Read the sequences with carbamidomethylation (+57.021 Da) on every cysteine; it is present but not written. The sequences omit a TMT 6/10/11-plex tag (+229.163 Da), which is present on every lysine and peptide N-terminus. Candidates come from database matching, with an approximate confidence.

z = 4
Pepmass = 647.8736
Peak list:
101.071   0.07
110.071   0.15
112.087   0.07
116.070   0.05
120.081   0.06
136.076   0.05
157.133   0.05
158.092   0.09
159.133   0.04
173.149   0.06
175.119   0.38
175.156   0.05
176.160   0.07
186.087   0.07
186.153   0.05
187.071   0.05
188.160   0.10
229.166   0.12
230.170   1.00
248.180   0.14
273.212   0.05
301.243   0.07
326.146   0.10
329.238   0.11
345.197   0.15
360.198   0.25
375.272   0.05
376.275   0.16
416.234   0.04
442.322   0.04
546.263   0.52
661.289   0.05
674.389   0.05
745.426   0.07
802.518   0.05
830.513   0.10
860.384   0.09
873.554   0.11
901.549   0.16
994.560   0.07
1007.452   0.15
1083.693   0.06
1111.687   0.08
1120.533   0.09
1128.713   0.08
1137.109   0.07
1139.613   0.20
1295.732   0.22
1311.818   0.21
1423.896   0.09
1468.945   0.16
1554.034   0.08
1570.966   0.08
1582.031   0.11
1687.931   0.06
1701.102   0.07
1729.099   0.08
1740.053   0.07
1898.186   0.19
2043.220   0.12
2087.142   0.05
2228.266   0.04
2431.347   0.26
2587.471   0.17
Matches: {"DAGKAPLKIFAQDGEGQR": "confident"}
Modifications: only the fixed ones
Elemental formula: C106[13C]12H193N28[15N]3O33
Calculated monoisotopic mass: 2587.4691 Da
Bond coverage: 12 of 17
Protein: Filamin-B (FLNB, O75369)
Order not shown by the fragments: G3-K4, P6-L7, A11-Q12, G14-E15, G16-Q17
Fragment assignments: 175.119 y1 +R, 360.198 y3 +GQ, 546.263 y5 +GE, 661.289 y6 +D, 860.384 y8 +AQ, 1007.452 y9 +F, 1120.533 y10 +I, 1687.931 y13 +PLK, 345.197 b1 +D, 416.234 b2 +A, 830.513 b4 +GK, 901.549 b5 +A, 1111.687 b7 +PL, 1468.945 b8 +K, 1582.031 b9 +I, 1729.099 b10 +F, 2043.220 b13 +AQD, 158.092 y1-NH3, 802.518 a4, 873.554 a5, 1083.693 a7, 1554.034 a9, 1701.102 a10, 101.071 immonium Q, 112.087 immonium R-NH3, 120.081 immonium F, 230.170 intact tag

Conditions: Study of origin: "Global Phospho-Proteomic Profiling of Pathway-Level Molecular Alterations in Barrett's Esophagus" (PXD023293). Material from Homo sapiens was analysed. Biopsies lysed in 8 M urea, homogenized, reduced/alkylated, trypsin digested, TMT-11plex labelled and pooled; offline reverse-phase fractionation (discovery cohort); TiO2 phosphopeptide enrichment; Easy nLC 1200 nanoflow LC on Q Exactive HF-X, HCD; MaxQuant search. Recorded for this sample: material: esophageal biopsy; multiplexed: Barrett's esophagus, paired adjacent normal and non-Barrett's control biopsies. Peptides were produced with trypsin as the protease. Data acquired on Q Exactive HF-X. Where isotope peaks gave a fragment's charge, it was converted to its singly charged m/z.